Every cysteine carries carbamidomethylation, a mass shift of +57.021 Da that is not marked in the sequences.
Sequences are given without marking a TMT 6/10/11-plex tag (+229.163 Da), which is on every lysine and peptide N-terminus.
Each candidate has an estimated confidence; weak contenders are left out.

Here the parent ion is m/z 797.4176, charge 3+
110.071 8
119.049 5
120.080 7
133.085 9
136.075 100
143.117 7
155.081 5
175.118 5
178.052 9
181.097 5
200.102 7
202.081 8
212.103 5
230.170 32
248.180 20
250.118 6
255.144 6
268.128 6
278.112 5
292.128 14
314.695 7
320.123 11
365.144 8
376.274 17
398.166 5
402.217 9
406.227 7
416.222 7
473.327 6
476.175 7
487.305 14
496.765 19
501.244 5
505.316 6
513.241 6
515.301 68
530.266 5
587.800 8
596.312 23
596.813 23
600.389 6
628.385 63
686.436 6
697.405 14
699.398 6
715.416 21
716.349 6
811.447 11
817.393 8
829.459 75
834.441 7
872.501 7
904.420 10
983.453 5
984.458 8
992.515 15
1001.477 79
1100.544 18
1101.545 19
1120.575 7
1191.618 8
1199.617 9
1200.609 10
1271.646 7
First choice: DGIISNYQAVVPSTWNSGPR - 0.99
Modified residues: only the fixed ones
Molecular formula: C103[13C]4H165N28[15N]O33
Monoisotopic mass: 2389.2229 Da
Precursor error: +3.4 ppm
Bond coverage: 16 of 19
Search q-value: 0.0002
Neutral mass: 2389.231 Da
Explained peaks:
110.071 8 unassigned
119.049 5 unassigned
120.080 7 unassigned
133.085 9 unassigned
136.075 100 Y immonium
143.117 7 unassigned
155.081 5 int. GP
175.118 5 y1
178.052 9 unassigned
181.097 5 unassigned
200.102 7 y4-NH3 2+
202.081 8 int. SN
212.103 5 unassigned
230.170 32 tag ion
248.180 20 unassigned
250.118 6 int. NY-CO
255.144 6 y2-NH3
268.128 6 unassigned
278.112 5 int. NY
292.128 14 int. YQ
314.695 7 unassigned
320.123 11 unassigned
365.144 8 int. SNY
376.274 17 unassigned
398.166 5 unassigned
402.217 9 b2
406.227 7 unassigned
416.222 7 y4
473.327 6 unassigned
476.175 7 unassigned
487.305 14 a3
496.765 19 unassigned
501.244 5 y9 2+
505.316 6 unassigned
513.241 6 y5-NH3
515.301 68 b3
530.266 5 y5
587.800 8 unassigned
596.312 23 unassigned
596.813 23 unassigned
600.389 6 a4
628.385 63 b4
686.436 6 unassigned
697.405 14 b5-H2O
699.398 6 unassigned
715.416 21 b5
716.349 6 y6
811.447 11 b6-H2O
817.393 8 y7
829.459 75 b6
834.441 7 unassigned
872.501 7 unassigned
904.420 10 y8
983.453 5 unassigned
984.458 8 y9-NH3
992.515 15 b7
1001.477 79 y9
1100.544 18 y10
1101.545 19 y10 iso1
1120.575 7 b8
1191.618 8 b9
1199.617 9 y11
1200.609 10 unassigned
1271.646 7 unassigned

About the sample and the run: The proteins underwent trypsin digestion.